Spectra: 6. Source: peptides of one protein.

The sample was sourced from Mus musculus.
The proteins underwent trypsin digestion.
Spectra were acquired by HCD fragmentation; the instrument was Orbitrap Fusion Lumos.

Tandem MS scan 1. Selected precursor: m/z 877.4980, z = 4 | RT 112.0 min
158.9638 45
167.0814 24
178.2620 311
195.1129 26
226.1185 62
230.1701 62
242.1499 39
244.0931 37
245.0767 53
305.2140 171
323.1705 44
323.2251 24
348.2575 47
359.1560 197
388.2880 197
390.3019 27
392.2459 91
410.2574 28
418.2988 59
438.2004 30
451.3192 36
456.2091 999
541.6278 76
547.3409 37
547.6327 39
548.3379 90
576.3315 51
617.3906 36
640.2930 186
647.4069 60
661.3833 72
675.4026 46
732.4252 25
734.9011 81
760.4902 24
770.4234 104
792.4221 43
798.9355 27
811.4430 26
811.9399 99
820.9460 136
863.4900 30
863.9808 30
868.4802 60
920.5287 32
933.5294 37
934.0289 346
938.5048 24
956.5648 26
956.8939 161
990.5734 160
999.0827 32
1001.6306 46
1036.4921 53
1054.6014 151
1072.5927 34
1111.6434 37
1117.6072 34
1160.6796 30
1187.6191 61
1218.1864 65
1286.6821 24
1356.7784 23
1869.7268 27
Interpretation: [TMTpro]-IENMEDK[TMTpro]ATLILQIVDK[TMTpro]PSPPQD
Match confidence: secure
Fragment ions:
int. PP: 195.11
int. PQ: 226.12
int. LQ: 242.15
y2-H2O: 244.09
y2-NH3: 245.08
whole tag: 305.21
int. PPQ: 323.17
y3: 359.16
a1: 390.30
b1: 418.30
y4-H2O: 438.20
y4: 456.21
b2: 547.34
int. DK[TMTpro]: 548.34
int. K[TMTpro]PS: 617.39
y6: 640.29
int. VDK[TMTpro]: 647.41
b3: 661.38
int. DK[TMTpro]PS: 732.43
b7++: 734.90
int. IVDK[TMTpro]: 760.49
b8++: 770.42
b4: 792.42
b9-H2O++: 811.94
b9++: 820.95
b10-H2O++: 868.48
b11++: 934.03
b17+++: 956.56
b12++: 990.57
b6: 1036.49
b13++: 1054.60
y7: 1072.59
b15++: 1160.68
y8: 1187.62
b16++: 1218.19
y9: 1286.68

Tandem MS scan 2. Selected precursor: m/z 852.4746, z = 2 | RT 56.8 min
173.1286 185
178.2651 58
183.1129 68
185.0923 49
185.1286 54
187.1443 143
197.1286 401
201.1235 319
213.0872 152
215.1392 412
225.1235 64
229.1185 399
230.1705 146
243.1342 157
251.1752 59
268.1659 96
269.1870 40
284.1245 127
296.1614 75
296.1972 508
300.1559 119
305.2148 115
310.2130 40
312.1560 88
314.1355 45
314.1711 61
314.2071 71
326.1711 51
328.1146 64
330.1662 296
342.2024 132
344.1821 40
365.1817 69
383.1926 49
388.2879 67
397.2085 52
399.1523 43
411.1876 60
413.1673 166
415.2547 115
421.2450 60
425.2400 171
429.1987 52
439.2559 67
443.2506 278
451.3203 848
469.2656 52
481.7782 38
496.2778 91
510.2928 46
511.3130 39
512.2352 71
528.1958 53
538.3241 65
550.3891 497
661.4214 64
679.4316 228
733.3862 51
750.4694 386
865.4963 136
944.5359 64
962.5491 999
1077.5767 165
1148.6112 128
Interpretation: LTVELADPDAEVK[TMTpro]
Match confidence: secure
Fragment ions:
int. TV-CO: 173.13
int. TV-H2O: 183.11
int. DP-CO: 185.09
int. LA: 185.13
a2: 187.14
b2-H2O: 197.13
int. TV: 201.12
int. DP: 213.09
b2: 215.14
int. EL-H2O: 225.12
int. VE: 229.12
int. EL: 243.13
int. ADP: 284.12
int. ELA-H2O: 296.16
b3-H2O: 296.20
int. LAD: 300.16
whole tag: 305.21
int. TVE-H2O: 312.16
int. ELA: 314.17
b3: 314.21
int. DPD: 328.11
int. TVE: 330.17
int. VEL: 342.20
int. LADP: 397.21
int. ADPD: 399.15
int. PDAE: 413.17
a4: 415.25
b4-H2O: 425.24
int. ELAD: 429.20
b4: 443.25
y1: 451.32
y6++: 481.78
int. PDAEV: 512.24
b5-H2O: 538.32
y2: 550.39
y3-H2O: 661.42
y3: 679.43
y4: 750.47
y5: 865.50
y6-H2O: 944.54
y6: 962.55
y7: 1077.58
y8: 1148.61

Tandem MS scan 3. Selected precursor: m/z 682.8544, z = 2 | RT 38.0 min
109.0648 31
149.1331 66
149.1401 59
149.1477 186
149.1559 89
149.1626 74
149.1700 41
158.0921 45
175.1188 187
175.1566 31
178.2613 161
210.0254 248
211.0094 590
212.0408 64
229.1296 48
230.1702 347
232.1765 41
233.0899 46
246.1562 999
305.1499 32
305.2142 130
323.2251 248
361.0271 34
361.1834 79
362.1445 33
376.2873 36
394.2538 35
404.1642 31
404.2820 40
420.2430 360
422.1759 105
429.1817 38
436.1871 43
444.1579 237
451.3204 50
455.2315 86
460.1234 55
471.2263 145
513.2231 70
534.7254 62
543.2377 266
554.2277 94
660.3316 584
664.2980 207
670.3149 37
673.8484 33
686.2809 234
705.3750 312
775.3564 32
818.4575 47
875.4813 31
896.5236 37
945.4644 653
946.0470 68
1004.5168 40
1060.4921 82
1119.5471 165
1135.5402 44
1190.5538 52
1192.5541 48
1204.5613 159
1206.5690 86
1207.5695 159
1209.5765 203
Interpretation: [TMTpro]-N[Deamidated]GLDLGEDAR
Match confidence: secure
Fragment ions:
y1-NH3: 158.09
y1: 175.12
y2-NH3: 229.13
y2: 246.16
whole tag: 305.21
y3: 361.18
b1: 420.24
y6: 660.33
precursor-H2O++: 673.85
b4: 705.38
y7: 775.36
b5: 818.46
b6: 875.48
y9: 945.46
b7: 1004.52
b8: 1119.55

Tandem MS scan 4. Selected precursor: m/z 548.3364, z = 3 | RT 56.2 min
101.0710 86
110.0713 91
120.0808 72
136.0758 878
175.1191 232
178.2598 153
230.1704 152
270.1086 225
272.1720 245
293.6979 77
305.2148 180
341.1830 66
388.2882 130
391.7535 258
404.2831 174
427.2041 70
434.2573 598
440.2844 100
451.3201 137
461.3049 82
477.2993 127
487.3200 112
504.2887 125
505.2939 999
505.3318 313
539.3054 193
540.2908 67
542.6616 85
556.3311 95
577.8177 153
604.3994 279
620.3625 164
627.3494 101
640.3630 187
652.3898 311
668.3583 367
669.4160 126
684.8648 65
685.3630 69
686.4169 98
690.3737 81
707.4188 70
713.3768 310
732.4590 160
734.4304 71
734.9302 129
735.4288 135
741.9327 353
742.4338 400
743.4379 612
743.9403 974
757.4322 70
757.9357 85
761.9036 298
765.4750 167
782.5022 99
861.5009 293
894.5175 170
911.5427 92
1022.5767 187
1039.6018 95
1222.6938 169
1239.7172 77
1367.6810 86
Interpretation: [TMTpro]-VTVQEILQRPR
Match confidence: secure
Fragment ions:
Q immonium: 101.07
y1: 175.12
y2: 272.17
whole tag: 305.21
y6++: 391.75
b1: 404.28
b2-H2O: 487.32
b2: 505.33
y4-NH3: 539.31
precursor-NH3+++: 542.66
y4: 556.33
b3: 604.40
y10++: 620.36
y5-NH3: 652.39
y5: 669.42
b9++: 686.42
b4: 732.46
y6-NH3: 765.48
y6: 782.50
b5: 861.50
y7-NH3: 894.52
y7: 911.54
y8-NH3: 1022.58
y8: 1039.60
y10-NH3: 1222.69
y10: 1239.72

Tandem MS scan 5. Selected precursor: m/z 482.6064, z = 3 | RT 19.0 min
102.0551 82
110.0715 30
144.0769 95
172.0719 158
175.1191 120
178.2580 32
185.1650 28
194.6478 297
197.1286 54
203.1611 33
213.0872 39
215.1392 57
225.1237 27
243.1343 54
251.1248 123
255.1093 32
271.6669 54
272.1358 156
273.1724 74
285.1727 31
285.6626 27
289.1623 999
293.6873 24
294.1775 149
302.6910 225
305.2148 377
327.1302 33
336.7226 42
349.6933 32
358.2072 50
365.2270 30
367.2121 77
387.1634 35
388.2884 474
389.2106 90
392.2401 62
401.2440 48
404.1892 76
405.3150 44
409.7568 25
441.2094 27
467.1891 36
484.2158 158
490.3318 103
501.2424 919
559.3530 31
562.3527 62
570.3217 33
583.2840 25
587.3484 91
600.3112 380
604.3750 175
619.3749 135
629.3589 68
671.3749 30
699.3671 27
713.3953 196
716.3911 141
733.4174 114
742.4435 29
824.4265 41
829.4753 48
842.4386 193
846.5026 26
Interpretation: NGK[TMTpro]ELVPDNR
Match confidence: secure
Fragment ions:
E immonium: 102.06
a2: 144.08
b2: 172.07
y1: 175.12
int. VP: 197.13
int. PD: 213.09
int. EL-CO: 215.14
int. EL-H2O: 225.12
int. EL: 243.13
y4++: 251.12
y2-NH3: 272.14
y2: 289.16
b3-H2O++: 293.69
b3-NH3++: 294.18
b3++: 302.69
whole tag: 305.21
int. PDN: 327.13
b4-H2O++: 358.21
b4++: 367.21
y3-NH3: 387.16
y3: 404.19
y4-NH3: 484.22
int. GK[TMTpro]: 490.33
y4: 501.24
int. K[TMTpro]E: 562.35
b8-H2O++: 570.32
y5-NH3: 583.28
b3-NH3: 587.35
y5: 600.31
b3: 604.38
int. GK[TMTpro]E: 619.37
y8-NH3++: 629.36
y6: 713.40
b4-NH3: 716.39
b4: 733.42
y7-H2O: 824.43
b5-NH3: 829.48
y7: 842.44
b5: 846.50

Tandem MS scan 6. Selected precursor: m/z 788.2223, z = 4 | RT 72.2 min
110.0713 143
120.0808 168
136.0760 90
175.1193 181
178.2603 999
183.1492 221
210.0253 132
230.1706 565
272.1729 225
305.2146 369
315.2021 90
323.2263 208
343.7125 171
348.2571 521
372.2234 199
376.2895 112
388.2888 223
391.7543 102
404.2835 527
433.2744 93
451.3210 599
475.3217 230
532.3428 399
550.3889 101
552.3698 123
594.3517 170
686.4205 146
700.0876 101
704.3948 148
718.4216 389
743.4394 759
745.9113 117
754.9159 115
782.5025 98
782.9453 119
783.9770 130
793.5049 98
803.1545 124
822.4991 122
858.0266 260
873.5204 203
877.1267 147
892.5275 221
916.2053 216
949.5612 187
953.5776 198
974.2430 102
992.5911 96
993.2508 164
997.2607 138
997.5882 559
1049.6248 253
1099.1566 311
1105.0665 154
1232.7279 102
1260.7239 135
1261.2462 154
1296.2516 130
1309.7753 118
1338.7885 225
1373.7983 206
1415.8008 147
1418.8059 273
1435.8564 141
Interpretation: [TMTpro]-VAGPGGPIVTK[TMTpro]EPVTVQEILQRPR
Match confidence: secure
Fragment ions:
y1: 175.12
y2: 272.17
whole tag: 305.21
a1: 376.29
y6++: 391.75
b1: 404.28
b2: 475.32
b3: 532.34
b5: 686.42
y15+++: 700.09
y12++: 718.42
b6: 743.44
y6: 782.50
y13++: 782.95
precursor-NH3++++: 783.98
b11++: 793.50
y18+++: 803.15
b12++: 858.03
y21+++: 873.52
y22+++: 892.53
y23+++: 916.21
b8: 953.58
b23+++: 992.59
y15++: 1049.62
y16++: 1099.16
y19++: 1232.73
y20++: 1261.25
y21++: 1309.78
y11: 1338.79
y23++: 1373.80
y12-NH3: 1418.81
y12: 1435.86

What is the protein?
Myosin-binding protein C, cardiac-type (Mybpc3, O70468).

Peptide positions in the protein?
LTVELADPDAEVK (379-391), NGKELVPDNR (576-585), VAGPGGPIVTKEPVTVQEILQRPR (945-968), VTVQEILQRPR (958-968), IENMEDKATLILQIVDKPSPPQD (1045-1067), NGLDLGEDAR (1213-1222).

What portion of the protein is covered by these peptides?
80 of the 1270 residues, or 6%.